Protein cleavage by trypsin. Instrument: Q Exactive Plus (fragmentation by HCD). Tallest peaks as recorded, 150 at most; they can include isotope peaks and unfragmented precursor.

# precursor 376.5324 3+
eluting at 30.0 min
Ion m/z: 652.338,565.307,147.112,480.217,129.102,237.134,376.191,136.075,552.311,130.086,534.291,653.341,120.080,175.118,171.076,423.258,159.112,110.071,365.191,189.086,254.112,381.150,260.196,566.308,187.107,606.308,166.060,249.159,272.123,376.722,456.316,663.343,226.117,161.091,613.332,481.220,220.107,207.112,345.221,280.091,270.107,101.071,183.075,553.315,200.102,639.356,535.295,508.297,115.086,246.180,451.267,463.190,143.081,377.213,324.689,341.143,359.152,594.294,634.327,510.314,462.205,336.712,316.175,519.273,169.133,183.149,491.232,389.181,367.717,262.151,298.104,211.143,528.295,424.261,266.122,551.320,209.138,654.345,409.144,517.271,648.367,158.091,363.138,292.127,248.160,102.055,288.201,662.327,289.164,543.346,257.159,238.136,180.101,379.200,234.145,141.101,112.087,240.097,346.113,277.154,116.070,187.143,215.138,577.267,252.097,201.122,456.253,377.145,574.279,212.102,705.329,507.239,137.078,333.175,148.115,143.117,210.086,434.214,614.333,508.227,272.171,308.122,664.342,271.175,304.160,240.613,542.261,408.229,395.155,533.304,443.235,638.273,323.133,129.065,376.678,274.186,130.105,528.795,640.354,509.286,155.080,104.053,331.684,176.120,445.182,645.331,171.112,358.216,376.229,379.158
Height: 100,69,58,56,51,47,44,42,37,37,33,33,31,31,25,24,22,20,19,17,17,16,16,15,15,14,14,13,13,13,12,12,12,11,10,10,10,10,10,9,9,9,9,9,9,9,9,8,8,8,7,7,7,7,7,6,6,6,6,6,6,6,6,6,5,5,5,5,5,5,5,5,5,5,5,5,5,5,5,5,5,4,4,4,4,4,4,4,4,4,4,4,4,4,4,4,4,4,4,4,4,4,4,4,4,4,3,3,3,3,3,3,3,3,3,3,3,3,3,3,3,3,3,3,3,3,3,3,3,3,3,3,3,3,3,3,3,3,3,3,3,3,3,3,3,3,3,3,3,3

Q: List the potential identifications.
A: VHQDPQYLK
Conf.: very strong, 99%

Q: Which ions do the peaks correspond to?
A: 101.071 imm Q | 110.071 imm H | 129.102 y1-H2O | 130.086 y1-NH3 | 130.105 y1-H2O M+1 | 136.075 imm Y | 137.078 imm Y M+1 | 147.112 y1 | 148.115 y1 M+1 | 209.138 a2 | 237.134 b2 | 238.136 b2 M+1 | 240.613 b4 2+ | 260.196 y2 | 316.175 y5-NH3 2+ | 324.689 y5 2+ | 341.143 int. QDP | 365.191 b3 | 381.150 int. HQD | 389.181 int. PQY | 423.258 y3 | 424.261 y3 M+1 | 462.205 b4-H2O | 463.190 b4-NH3 | 480.217 b4 | 481.220 b4 M+1 | 533.304 y4-H2O | 534.291 y4-NH3 | 535.295 y4-NH3 M+1 | 551.320 y4 | 577.267 b5 | 648.367 y5 | 705.329 b6

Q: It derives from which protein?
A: Phospholipid-binding protein MlaC (VC_2517, Q9KP59), residues 51 to 59.

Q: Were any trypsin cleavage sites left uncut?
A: None present.

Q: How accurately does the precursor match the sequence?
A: Compared with the calculated m/z (376.5330), the error amounts to -1.5 ppm.

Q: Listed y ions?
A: y1, y2, y3, y4 and y5.